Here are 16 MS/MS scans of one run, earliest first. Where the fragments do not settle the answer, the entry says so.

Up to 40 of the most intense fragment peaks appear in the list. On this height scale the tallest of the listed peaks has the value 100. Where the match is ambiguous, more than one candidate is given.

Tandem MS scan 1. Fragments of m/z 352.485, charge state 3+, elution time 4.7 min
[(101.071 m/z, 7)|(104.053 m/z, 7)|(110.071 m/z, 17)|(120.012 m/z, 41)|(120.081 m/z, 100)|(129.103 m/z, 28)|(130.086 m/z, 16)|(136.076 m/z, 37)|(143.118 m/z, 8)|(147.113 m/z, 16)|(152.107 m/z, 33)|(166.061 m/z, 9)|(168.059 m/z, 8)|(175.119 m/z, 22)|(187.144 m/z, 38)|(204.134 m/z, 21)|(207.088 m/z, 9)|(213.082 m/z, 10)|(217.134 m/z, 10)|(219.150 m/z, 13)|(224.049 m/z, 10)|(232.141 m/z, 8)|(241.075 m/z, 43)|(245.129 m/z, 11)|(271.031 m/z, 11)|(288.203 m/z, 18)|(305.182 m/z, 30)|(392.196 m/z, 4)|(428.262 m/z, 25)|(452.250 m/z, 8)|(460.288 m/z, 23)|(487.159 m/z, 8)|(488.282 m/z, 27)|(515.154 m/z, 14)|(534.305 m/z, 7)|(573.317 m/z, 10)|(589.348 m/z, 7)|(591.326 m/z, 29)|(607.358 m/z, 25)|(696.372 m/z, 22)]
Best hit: no peptide assigned

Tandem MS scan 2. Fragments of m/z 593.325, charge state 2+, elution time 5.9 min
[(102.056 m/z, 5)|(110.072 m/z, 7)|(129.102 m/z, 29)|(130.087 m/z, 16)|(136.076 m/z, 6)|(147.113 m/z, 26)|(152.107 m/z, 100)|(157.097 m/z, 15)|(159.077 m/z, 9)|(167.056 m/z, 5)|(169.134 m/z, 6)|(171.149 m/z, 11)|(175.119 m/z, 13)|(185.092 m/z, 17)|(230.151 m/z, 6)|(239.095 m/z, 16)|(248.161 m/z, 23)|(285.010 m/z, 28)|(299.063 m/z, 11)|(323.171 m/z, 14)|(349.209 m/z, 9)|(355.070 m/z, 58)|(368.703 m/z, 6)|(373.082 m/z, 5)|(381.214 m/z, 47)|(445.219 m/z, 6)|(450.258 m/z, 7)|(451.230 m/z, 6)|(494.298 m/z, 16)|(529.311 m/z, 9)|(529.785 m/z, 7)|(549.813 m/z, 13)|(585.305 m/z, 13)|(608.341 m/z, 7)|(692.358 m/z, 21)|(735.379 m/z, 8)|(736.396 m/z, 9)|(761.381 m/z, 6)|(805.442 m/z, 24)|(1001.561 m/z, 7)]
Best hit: not identified

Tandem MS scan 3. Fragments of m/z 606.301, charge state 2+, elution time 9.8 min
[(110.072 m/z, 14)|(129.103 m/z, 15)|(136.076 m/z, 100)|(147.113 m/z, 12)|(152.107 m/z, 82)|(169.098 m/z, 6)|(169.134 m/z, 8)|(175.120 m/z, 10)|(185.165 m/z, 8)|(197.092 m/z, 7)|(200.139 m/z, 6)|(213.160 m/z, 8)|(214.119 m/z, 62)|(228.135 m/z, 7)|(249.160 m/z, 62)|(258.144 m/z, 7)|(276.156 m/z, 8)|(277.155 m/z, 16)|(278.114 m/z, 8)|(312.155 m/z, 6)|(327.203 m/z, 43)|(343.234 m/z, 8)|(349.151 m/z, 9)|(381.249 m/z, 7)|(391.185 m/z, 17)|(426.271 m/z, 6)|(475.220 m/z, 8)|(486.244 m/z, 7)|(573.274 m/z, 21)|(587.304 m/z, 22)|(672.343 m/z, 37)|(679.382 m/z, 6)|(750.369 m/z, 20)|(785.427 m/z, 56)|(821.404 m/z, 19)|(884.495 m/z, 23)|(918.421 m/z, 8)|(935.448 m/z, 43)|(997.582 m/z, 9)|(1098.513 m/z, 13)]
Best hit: no peptide assigned
Some peaks fit a peptide that may have been co-isolated: VNLVIVSHSSR [z=2] - 175.120 is y1, 214.119 is b2, 327.203 is b3, 426.271 is b4, 486.244 is y4, 573.274 is y5, 672.343 is y6, 785.427 is y7, 884.495 is y8, 997.582 is y9

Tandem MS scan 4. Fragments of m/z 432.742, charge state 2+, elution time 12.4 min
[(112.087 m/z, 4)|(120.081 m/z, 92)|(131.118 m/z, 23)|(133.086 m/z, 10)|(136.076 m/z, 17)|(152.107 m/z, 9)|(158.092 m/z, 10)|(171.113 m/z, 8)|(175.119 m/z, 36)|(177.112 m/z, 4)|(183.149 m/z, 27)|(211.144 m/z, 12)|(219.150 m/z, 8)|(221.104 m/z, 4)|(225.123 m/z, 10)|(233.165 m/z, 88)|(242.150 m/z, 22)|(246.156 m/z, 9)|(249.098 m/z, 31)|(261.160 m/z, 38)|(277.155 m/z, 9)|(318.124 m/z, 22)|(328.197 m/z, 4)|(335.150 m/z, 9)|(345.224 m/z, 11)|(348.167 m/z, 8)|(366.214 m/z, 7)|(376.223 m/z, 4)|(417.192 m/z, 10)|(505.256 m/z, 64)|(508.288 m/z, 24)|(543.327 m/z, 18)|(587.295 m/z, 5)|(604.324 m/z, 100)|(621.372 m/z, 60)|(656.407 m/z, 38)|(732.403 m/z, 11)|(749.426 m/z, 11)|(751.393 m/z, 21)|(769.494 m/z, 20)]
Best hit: LFVAVC[Carbamidomethyl]R
Reliability: 90%
Bonds covered: 5 of 6
Source protein: Macrodomain Ori protein (maoP, P0ADN4)
Species: Escherichia coli
Fragment matches:
[(112.087 m/z, 4) (imm(R-NH3))|(120.081 m/z, 92) (imm(F))|(131.118 m/z, 23) (?)|(133.086 m/z, 10) (?)|(136.076 m/z, 17) (?)|(152.107 m/z, 9) (?)|(158.092 m/z, 10) (y1-NH3)|(171.113 m/z, 8) (int. VA)|(175.119 m/z, 36) (y1)|(177.112 m/z, 4) (?)|(183.149 m/z, 27) (?)|(211.144 m/z, 12) (?)|(219.150 m/z, 8) (?)|(221.104 m/z, 4) (?)|(225.123 m/z, 10) (?)|(233.165 m/z, 88) (a2)|(242.150 m/z, 22) (?)|(246.156 m/z, 9) (?)|(249.098 m/z, 31) (?)|(261.160 m/z, 38) (b2)|(277.155 m/z, 9) (?)|(318.124 m/z, 22) (y2-NH3)|(328.197 m/z, 4) (?)|(335.150 m/z, 9) (y2)|(345.224 m/z, 11) (?)|(348.167 m/z, 8) (?)|(366.214 m/z, 7) (?)|(376.223 m/z, 4) (?)|(417.192 m/z, 10) (y3-NH3)|(505.256 m/z, 64) (y4)|(508.288 m/z, 24) (?)|(543.327 m/z, 18) (?)|(587.295 m/z, 5) (y5-NH3)|(604.324 m/z, 100) (y5)|(621.372 m/z, 60) (?)|(656.407 m/z, 38) (?)|(732.403 m/z, 11) (?)|(749.426 m/z, 11) (?)|(751.393 m/z, 21) (y6)|(769.494 m/z, 20) (?)]

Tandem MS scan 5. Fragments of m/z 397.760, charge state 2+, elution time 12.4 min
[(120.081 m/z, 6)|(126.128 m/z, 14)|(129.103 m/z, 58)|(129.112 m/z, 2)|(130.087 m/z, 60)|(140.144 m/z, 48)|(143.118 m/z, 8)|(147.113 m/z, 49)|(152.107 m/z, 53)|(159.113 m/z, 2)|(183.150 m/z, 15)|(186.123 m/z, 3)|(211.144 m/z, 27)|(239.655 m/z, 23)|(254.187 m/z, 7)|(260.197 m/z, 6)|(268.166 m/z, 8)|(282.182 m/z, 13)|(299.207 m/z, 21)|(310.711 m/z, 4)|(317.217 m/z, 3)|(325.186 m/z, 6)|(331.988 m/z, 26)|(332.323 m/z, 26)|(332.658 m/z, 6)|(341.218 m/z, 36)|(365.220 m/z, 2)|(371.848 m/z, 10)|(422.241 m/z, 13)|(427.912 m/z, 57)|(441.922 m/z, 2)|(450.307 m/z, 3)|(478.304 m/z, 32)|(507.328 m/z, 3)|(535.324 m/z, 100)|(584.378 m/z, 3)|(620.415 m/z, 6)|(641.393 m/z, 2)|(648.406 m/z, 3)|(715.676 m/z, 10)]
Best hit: [Acetyl]-PKPGILK
Reliability: 75%
Fragment matches:
[(120.081 m/z, 6) (?)|(126.128 m/z, 14) (?)|(129.103 m/z, 58) (y1-H2O)|(129.112 m/z, 2) (?)|(130.087 m/z, 60) (y1-NH3)|(140.144 m/z, 48) (?)|(143.118 m/z, 8) (?)|(147.113 m/z, 49) (y1)|(152.107 m/z, 53) (?)|(159.113 m/z, 2) (?)|(183.150 m/z, 15) (?)|(186.123 m/z, 3) (?)|(211.144 m/z, 27) (?)|(239.655 m/z, 23) (?)|(254.187 m/z, 7) (?)|(260.197 m/z, 6) (y2)|(268.166 m/z, 8) (b2)|(282.182 m/z, 13) (?)|(299.207 m/z, 21) (?)|(310.711 m/z, 4) (?)|(317.217 m/z, 3) (?)|(325.186 m/z, 6) (?)|(331.988 m/z, 26) (?)|(332.323 m/z, 26) (?)|(332.658 m/z, 6) (?)|(341.218 m/z, 36) (?)|(365.220 m/z, 2) (b3)|(371.848 m/z, 10) (?)|(422.241 m/z, 13) (b4)|(427.912 m/z, 57) (?)|(441.922 m/z, 2) (?)|(450.307 m/z, 3) (?)|(478.304 m/z, 32) (?)|(507.328 m/z, 3) (a5)|(535.324 m/z, 100) (b5)|(584.378 m/z, 3) (?)|(620.415 m/z, 6) (a6)|(641.393 m/z, 2) (?)|(648.406 m/z, 3) (b6)|(715.676 m/z, 10) (?)]

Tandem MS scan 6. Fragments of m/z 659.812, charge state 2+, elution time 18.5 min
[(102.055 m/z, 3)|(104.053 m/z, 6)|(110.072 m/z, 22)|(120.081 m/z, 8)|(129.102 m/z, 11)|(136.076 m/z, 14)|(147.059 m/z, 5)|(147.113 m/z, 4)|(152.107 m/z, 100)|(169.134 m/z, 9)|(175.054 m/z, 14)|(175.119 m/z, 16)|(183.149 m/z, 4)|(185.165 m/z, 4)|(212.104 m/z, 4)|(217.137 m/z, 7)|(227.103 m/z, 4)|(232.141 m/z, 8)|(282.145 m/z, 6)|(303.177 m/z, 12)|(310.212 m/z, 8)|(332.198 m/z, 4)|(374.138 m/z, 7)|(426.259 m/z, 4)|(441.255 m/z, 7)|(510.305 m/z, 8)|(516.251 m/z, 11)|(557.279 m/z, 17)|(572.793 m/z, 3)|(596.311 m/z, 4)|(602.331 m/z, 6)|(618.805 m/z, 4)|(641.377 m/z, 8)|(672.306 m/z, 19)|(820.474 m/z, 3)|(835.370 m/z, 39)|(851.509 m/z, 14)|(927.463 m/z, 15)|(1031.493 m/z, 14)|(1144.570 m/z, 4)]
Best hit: unassigned

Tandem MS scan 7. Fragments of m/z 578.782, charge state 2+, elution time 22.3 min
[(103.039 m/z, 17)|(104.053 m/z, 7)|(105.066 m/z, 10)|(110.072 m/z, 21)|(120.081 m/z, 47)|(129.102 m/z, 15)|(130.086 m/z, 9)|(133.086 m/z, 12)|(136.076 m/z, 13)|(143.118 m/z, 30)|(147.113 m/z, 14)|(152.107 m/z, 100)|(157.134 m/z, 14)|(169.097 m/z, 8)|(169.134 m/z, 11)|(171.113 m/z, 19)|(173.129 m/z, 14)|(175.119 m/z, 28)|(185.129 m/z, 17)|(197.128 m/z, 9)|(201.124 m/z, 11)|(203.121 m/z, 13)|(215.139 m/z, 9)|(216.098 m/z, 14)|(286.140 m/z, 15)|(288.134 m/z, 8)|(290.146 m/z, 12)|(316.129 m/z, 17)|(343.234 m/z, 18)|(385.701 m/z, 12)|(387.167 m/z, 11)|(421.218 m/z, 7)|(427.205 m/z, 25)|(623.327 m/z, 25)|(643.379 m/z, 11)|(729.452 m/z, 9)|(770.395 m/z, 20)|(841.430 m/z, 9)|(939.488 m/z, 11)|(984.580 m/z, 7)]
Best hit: none found

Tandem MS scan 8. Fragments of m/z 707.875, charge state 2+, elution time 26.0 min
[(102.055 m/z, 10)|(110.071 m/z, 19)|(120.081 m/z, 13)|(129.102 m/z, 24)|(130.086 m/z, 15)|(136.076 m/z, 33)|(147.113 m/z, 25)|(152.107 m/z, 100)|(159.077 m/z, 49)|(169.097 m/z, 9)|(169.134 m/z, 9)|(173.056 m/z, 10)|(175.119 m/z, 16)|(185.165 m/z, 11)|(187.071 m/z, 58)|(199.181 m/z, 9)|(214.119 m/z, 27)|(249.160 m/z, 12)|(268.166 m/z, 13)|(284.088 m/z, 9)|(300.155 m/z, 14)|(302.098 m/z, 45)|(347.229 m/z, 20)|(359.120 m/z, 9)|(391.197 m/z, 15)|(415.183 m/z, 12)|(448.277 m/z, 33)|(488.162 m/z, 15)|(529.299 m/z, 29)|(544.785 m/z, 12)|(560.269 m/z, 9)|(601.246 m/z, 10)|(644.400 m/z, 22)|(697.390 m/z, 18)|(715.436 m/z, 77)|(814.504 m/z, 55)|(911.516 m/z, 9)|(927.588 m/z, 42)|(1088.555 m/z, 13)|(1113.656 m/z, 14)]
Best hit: no reliable match

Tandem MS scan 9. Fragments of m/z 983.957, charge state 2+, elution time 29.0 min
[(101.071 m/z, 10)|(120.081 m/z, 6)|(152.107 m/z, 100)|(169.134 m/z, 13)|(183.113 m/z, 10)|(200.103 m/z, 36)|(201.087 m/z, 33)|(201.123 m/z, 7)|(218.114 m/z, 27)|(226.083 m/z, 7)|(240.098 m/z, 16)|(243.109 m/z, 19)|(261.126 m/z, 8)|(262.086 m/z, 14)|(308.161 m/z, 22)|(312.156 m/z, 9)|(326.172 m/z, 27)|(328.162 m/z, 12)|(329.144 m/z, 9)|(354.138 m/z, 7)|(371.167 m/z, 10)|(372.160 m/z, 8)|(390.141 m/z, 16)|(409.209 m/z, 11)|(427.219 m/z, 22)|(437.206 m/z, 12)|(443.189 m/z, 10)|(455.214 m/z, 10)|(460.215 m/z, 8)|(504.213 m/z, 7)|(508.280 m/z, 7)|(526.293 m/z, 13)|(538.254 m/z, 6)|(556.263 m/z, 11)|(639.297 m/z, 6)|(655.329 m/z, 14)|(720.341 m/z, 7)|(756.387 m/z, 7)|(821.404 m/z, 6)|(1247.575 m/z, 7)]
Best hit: VTEK[Crotonyl]ETTFNELM[Oxidation]NQQA
Reliability: 90%
Bonds covered: 7 of 15
Source protein: Trigger factor (tig, P0A851)
Species: Escherichia coli
Fragment matches:
[(101.071 m/z, 10) (imm(Q))|(120.081 m/z, 6) (imm(F))|(152.107 m/z, 100) (?)|(169.134 m/z, 13) (?)|(183.113 m/z, 10) (b2-H2O)|(200.103 m/z, 36) (y2-H2O)|(201.087 m/z, 33) (y2-NH3)|(201.123 m/z, 7) (b2)|(218.114 m/z, 27) (y2)|(226.083 m/z, 7) (?)|(240.098 m/z, 16) (?)|(243.109 m/z, 19) (?)|(261.126 m/z, 8) (?)|(262.086 m/z, 14) (?)|(308.161 m/z, 22) (?)|(312.156 m/z, 9) (b3-H2O)|(326.172 m/z, 27) (?)|(328.162 m/z, 12) (y3-H2O)|(329.144 m/z, 9) (y3-NH3)|(354.138 m/z, 7) (?)|(371.167 m/z, 10) (int. NQQ)|(372.160 m/z, 8) (?)|(390.141 m/z, 16) (int. M[Oxidation]NQ)|(409.209 m/z, 11) (int. TEK[Crotonyl]-H2O)|(427.219 m/z, 22) (int. TEK[Crotonyl])|(437.206 m/z, 12) (int. EK[Crotonyl]E-H2O)|(443.189 m/z, 10) (y4-NH3)|(455.214 m/z, 10) (int. EK[Crotonyl]E)|(460.215 m/z, 8) (y4)|(504.213 m/z, 7) (int. NELM[Oxidation])|(508.280 m/z, 7) (b4-H2O)|(526.293 m/z, 13) (b4)|(538.254 m/z, 6) (?)|(556.263 m/z, 11) (int. TEK[Crotonyl]E)|(639.297 m/z, 6) (?)|(655.329 m/z, 14) (b5)|(720.341 m/z, 7) (y6)|(756.387 m/z, 7) (b6)|(821.404 m/z, 6) (?)|(1247.575 m/z, 7) (b10)]

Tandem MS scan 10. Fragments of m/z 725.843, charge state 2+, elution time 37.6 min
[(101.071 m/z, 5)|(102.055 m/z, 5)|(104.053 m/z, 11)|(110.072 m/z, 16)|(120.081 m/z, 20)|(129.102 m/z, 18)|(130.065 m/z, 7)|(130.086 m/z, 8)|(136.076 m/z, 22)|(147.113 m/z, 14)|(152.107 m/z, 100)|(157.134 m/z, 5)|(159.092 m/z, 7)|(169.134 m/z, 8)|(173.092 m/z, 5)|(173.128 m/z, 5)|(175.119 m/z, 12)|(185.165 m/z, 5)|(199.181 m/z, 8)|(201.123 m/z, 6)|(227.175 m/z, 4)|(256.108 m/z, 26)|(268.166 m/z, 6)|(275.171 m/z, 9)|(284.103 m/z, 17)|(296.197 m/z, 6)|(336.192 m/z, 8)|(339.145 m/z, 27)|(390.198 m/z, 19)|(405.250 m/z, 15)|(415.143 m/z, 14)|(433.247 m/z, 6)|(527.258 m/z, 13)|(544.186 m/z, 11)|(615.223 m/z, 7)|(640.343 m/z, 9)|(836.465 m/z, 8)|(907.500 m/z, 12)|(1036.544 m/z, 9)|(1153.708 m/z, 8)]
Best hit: no reliable match

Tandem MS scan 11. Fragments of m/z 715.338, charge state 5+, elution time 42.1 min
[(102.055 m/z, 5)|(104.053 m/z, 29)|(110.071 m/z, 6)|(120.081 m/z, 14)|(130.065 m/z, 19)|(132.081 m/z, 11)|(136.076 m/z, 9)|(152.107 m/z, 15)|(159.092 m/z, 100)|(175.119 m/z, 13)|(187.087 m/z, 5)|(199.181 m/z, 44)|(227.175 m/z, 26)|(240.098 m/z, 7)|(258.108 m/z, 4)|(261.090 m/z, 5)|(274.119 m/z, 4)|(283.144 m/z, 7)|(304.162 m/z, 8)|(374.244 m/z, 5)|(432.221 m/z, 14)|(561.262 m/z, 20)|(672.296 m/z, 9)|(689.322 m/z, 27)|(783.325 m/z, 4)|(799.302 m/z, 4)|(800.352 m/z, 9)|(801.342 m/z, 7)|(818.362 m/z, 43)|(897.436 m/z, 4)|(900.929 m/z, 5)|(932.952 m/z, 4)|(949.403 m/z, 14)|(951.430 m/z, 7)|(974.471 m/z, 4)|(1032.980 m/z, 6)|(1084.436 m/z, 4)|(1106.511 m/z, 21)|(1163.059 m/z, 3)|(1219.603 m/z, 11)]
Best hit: ILFYTGVNHK[Crotonyl]IGEVHDGAATMDWMEQEQER
Reliability: 90%
Bonds covered: 10 of 29
Source protein: Elongation factor G (fusA, P0A6N0)
Species: Escherichia coli
Fragment matches:
[(102.055 m/z, 5) (imm(E))|(104.053 m/z, 29) (imm(M))|(110.071 m/z, 6) (imm(H))|(120.081 m/z, 14) (imm(F))|(130.065 m/z, 19) (?)|(132.081 m/z, 11) (?)|(136.076 m/z, 9) (imm(Y))|(152.107 m/z, 15) (?)|(159.092 m/z, 100) (imm(W))|(175.119 m/z, 13) (y1)|(187.087 m/z, 5) (?)|(199.181 m/z, 44) (a2)|(227.175 m/z, 26) (b2)|(240.098 m/z, 7) (int. EQ-H2O)|(258.108 m/z, 4) (int. EQ)|(261.090 m/z, 5) (int. ME)|(274.119 m/z, 4) (?)|(283.144 m/z, 7) (?)|(304.162 m/z, 8) (y2)|(374.244 m/z, 5) (b3)|(432.221 m/z, 14) (y3)|(561.262 m/z, 20) (y4)|(672.296 m/z, 9) (y5-NH3)|(689.322 m/z, 27) (y5)|(783.325 m/z, 4) (?)|(799.302 m/z, 4) (?)|(800.352 m/z, 9) (y6-H2O)|(801.342 m/z, 7) (y6-NH3)|(818.362 m/z, 43) (y6)|(897.436 m/z, 4) (?)|(900.929 m/z, 5) (?)|(932.952 m/z, 4) (?)|(949.403 m/z, 14) (y7)|(951.430 m/z, 7) (?)|(974.471 m/z, 4) (?)|(1032.980 m/z, 6) (?)|(1084.436 m/z, 4) (?)|(1106.511 m/z, 21) (?)|(1163.059 m/z, 3) (?)|(1219.603 m/z, 11) (b22²⁺)]

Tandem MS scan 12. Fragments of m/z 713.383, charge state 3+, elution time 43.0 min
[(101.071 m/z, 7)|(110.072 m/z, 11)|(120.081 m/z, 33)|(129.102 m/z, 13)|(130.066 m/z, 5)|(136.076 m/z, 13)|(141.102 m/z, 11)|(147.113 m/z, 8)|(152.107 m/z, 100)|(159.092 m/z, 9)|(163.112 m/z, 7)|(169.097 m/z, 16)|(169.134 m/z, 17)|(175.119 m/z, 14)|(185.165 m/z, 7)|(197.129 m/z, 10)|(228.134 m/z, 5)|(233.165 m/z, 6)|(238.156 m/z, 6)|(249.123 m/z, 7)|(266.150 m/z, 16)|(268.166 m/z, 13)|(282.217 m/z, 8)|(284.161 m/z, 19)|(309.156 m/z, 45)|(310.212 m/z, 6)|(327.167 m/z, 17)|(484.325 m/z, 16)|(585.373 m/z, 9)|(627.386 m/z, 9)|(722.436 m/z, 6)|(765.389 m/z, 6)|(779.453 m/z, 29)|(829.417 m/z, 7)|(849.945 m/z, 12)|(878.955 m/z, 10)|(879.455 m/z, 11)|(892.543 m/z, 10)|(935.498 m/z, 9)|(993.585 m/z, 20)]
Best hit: unassigned

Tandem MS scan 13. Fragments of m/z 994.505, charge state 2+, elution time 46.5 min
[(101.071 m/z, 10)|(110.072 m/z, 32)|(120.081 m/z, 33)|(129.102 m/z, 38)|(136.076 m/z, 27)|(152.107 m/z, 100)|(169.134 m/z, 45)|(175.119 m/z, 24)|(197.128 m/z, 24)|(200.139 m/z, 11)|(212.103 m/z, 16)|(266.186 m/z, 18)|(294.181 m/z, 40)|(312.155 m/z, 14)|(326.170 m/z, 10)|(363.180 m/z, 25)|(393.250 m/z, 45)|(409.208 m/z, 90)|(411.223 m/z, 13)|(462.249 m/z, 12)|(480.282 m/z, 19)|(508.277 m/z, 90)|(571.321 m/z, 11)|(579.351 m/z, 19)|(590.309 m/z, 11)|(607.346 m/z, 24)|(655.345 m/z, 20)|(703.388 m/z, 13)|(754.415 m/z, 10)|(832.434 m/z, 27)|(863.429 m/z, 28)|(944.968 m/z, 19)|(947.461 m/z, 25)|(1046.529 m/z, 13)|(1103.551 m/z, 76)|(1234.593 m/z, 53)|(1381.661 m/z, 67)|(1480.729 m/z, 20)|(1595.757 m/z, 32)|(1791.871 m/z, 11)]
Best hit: VPK[Crotonyl]DVFMGVDELQVGMR
Reliability: 99%
Bonds covered: 15 of 16
Source protein: FKBP-type peptidyl-prolyl cis-trans isomerase SlyD (slyD, P0A9L1)
Species: Escherichia coli
Fragment matches:
[(101.071 m/z, 10) (imm(Q))|(110.072 m/z, 32) (?)|(120.081 m/z, 33) (imm(F))|(129.102 m/z, 38) (?)|(136.076 m/z, 27) (?)|(152.107 m/z, 100) (?)|(169.134 m/z, 45) (a2)|(175.119 m/z, 24) (y1)|(197.128 m/z, 24) (b2)|(200.139 m/z, 11) (?)|(212.103 m/z, 16) (?)|(266.186 m/z, 18) (int. PK[Crotonyl]-CO)|(294.181 m/z, 40) (int. PK[Crotonyl])|(312.155 m/z, 14) (int. K[Crotonyl]D)|(326.170 m/z, 10) (?)|(363.180 m/z, 25) (y3)|(393.250 m/z, 45) (b3)|(409.208 m/z, 90) (int. PK[Crotonyl]D)|(411.223 m/z, 13) (int. K[Crotonyl]DV)|(462.249 m/z, 12) (y4)|(480.282 m/z, 19) (a4)|(508.277 m/z, 90) (b4)|(571.321 m/z, 11) (?)|(579.351 m/z, 19) (a5)|(590.309 m/z, 11) (y5)|(607.346 m/z, 24) (b5)|(655.345 m/z, 20) (int. PK[Crotonyl]DVF)|(703.388 m/z, 13) (y6)|(754.415 m/z, 10) (b6)|(832.434 m/z, 27) (y7)|(863.429 m/z, 28) (?)|(944.968 m/z, 19) (y16²⁺)|(947.461 m/z, 25) (y8)|(1046.529 m/z, 13) (y9)|(1103.551 m/z, 76) (y10)|(1234.593 m/z, 53) (y11)|(1381.661 m/z, 67) (y12)|(1480.729 m/z, 20) (y13)|(1595.757 m/z, 32) (y14)|(1791.871 m/z, 11) (y15)]

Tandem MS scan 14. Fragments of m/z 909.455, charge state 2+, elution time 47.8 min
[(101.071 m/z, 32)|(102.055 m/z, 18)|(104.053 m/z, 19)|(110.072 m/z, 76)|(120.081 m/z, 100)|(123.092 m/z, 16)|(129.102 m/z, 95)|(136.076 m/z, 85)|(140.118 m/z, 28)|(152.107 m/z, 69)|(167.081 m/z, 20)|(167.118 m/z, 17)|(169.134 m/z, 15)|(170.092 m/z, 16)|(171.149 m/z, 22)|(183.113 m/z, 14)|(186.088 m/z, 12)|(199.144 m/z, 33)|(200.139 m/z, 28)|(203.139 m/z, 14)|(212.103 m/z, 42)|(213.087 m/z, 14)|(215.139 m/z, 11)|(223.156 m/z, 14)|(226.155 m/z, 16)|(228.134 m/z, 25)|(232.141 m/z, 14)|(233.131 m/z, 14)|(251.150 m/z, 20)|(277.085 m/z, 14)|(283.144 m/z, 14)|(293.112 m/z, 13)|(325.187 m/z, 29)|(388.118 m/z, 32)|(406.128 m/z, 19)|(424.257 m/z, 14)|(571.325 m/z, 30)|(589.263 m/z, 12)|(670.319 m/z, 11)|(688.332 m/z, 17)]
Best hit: VVMTADAVK[Crotonyl]QVEEM[Oxidation]LA
Reliability: 60%
Fragment matches:
[(101.071 m/z, 32) (imm(Q))|(102.055 m/z, 18) (imm(E))|(104.053 m/z, 19) (imm(M))|(110.072 m/z, 76) (?)|(120.081 m/z, 100) (?)|(123.092 m/z, 16) (?)|(129.102 m/z, 95) (?)|(136.076 m/z, 85) (?)|(140.118 m/z, 28) (?)|(152.107 m/z, 69) (?)|(167.081 m/z, 20) (?)|(167.118 m/z, 17) (?)|(169.134 m/z, 15) (?)|(170.092 m/z, 16) (?)|(171.149 m/z, 22) (a2)|(183.113 m/z, 14) (?)|(186.088 m/z, 12) (?)|(199.144 m/z, 33) (b2)|(200.139 m/z, 28) (?)|(203.139 m/z, 14) (y2)|(212.103 m/z, 42) (?)|(213.087 m/z, 14) (?)|(215.139 m/z, 11) (?)|(223.156 m/z, 14) (?)|(226.155 m/z, 16) (?)|(228.134 m/z, 25) (?)|(232.141 m/z, 14) (?)|(233.131 m/z, 14) (?)|(251.150 m/z, 20) (?)|(277.085 m/z, 14) (?)|(283.144 m/z, 14) (?)|(293.112 m/z, 13) (?)|(325.187 m/z, 29) (?)|(388.118 m/z, 32) (?)|(406.128 m/z, 19) (?)|(424.257 m/z, 14) (?)|(571.325 m/z, 30) (?)|(589.263 m/z, 12) (?)|(670.319 m/z, 11) (b7-H2O)|(688.332 m/z, 17) (b7)]

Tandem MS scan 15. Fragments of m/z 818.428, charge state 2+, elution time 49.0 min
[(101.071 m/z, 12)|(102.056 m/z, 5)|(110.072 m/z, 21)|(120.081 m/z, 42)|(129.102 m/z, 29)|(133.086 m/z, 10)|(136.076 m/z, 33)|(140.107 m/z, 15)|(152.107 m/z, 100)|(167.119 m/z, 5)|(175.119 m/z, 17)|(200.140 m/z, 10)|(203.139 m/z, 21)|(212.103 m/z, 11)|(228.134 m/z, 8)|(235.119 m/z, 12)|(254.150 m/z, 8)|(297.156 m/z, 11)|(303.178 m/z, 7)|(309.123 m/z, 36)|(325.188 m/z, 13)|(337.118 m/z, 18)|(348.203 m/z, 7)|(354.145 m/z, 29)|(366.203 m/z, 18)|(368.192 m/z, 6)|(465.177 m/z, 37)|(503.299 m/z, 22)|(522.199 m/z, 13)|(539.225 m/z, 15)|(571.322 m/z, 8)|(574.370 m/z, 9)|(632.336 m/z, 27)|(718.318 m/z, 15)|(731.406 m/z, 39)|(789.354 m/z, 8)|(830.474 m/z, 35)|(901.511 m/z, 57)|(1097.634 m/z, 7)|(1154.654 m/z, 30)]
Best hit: no reliable match

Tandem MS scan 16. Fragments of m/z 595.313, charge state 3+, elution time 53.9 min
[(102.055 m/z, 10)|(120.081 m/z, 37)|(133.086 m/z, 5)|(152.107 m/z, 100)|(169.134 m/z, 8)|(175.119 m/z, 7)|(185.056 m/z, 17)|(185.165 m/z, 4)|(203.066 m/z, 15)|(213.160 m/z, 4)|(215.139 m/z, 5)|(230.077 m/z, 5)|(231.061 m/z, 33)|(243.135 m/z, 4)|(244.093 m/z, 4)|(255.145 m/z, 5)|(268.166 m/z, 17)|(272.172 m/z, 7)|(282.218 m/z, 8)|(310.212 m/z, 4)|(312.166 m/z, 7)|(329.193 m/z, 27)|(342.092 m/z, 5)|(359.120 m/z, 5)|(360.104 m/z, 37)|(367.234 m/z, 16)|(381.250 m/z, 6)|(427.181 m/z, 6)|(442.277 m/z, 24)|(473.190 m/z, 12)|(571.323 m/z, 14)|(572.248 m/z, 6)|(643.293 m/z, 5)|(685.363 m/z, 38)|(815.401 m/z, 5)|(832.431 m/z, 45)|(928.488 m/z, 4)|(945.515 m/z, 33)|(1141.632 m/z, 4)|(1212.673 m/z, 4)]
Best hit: unknown

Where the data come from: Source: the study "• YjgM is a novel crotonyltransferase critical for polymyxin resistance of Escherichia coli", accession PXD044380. Species: Escherichia coli. Sample details: material: whole-cell protein; genotype: wild type; extract: crotonyl-lysine peptide enrichment. Protease: trypsin. Instrument: Q Exactive (fragmentation by HCD).